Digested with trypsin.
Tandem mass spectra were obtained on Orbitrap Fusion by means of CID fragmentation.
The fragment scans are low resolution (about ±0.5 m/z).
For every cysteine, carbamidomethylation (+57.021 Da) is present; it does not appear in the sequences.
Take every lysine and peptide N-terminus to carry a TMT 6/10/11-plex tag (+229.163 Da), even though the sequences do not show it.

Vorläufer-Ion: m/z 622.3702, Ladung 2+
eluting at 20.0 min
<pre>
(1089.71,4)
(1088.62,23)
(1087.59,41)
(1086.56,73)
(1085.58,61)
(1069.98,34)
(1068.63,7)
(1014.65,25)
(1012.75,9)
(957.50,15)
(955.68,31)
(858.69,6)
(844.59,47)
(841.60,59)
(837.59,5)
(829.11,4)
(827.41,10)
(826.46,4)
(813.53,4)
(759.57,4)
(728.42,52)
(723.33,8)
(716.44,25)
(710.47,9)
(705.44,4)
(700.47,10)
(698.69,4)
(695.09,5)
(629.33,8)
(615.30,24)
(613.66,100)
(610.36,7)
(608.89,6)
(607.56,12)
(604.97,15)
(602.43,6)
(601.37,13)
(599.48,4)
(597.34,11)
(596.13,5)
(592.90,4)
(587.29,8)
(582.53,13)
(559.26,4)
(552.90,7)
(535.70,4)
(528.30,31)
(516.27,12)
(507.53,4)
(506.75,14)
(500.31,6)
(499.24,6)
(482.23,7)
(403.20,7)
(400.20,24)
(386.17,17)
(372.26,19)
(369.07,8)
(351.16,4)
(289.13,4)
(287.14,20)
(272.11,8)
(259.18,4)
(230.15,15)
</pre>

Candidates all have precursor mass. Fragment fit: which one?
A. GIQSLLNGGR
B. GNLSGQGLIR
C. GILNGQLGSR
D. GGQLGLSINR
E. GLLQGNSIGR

Candidate A: GIQSLLNGGR. Match counts for b and y ions: 16 for A, 4 for B, 5 for C, 6 for D and 7 for E.

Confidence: 99%
Labelled peaks: 259.18 a1 | 272.11 y3-17 | 287.14 b1 | 289.13 y3 | 372.26 a2 | 386.17 y4-17 | 400.20 b2 | 403.20 y4 | 499.24 y5-17 | 500.31 a3 | 516.27 y5 | 528.30 b3 | 587.29 a4 | 597.34 b4-18 | 613.66 precursor-18^2+ | 615.30 b4 | 629.33 y6 | 700.47 a5 | 710.47 b5-18 | 716.44 y7 | 728.42 b5 | 813.53 a6 | 826.46 y8-18 | 827.41 y8-17 | 841.60 b6 | 844.59 y8 | 955.68 b7 | 957.50 y9